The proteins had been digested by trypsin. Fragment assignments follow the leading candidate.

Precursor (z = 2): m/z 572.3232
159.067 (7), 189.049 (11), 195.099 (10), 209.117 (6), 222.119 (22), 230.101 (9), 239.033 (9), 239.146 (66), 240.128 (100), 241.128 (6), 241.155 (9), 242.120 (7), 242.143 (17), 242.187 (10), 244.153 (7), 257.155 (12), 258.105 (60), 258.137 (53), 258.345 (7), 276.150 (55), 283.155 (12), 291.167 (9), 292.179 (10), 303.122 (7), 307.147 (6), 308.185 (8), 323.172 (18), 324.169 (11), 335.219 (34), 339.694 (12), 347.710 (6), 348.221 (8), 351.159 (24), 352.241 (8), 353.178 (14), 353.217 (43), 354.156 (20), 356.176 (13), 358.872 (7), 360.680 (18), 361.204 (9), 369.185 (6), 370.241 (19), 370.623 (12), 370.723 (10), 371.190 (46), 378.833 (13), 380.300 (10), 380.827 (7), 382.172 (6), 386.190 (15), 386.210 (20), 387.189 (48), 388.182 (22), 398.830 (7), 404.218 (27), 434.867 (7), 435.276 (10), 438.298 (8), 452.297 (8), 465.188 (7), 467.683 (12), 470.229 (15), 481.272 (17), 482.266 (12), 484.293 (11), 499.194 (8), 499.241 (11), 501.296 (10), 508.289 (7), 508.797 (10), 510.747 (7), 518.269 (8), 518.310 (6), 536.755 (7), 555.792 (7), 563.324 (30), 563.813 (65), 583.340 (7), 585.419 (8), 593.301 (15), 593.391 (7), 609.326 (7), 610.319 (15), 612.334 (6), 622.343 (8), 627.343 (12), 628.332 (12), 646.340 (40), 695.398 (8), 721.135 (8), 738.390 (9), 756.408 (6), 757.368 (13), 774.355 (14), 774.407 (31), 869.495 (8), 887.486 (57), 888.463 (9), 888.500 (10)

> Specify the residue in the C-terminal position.
The residue is lysine (K).

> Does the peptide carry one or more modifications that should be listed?
No.

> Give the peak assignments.
239.146 -> b_2-H2O, 276.150 -> y_2, 352.241 -> b_3-H2O, 353.217 -> b_3-NH3, 370.241 -> b_3, 370.723 -> b_6++, 371.190 -> int. LQE, 386.210 -> y_3-H2O, 387.189 -> y_3-NH3, 404.218 -> y_3, 481.272 -> b_4-NH3, 508.289 -> y_8++, 563.324 -> precursor-H2O++, 563.813 -> precursor-NH3++, 609.326 -> b_5-H2O, 610.319 -> b_5-NH3, 627.343 -> b_5, 628.332 -> y_5-H2O, 646.340 -> y_5, 757.368 -> y_6-NH3, 774.407 -> y_6, 887.486 -> y_7

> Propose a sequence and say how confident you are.
QKLQELQEK
Posterior probability: 0.99
Also possible: none found

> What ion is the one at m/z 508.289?
m/z 508.289 = y_8++; the last 8 residues (KLQELQEK), charge 2+.

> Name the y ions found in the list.
y2, y3, y5, y6, y7 and y8.

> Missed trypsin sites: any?
Uncut after K2; total 1.

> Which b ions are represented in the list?
b3, b5 and b6.